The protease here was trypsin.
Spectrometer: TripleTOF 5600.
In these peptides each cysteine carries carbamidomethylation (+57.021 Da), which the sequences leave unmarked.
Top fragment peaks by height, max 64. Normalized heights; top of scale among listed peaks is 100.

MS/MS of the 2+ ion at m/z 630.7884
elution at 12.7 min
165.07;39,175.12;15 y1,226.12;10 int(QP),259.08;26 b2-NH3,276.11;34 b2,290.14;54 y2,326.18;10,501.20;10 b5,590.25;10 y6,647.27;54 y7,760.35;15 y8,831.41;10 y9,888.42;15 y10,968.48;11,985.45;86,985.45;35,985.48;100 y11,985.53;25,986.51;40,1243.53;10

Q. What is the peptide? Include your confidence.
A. M(ox)QPGALGGGADDR (confident, 99%)

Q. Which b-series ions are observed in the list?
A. b2 and b5.

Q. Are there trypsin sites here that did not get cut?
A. There are none.

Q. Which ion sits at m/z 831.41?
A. The peak at m/z 831.41 belongs to y9, i.e. the last 9 residues (ALGGGADDR), charge 1+.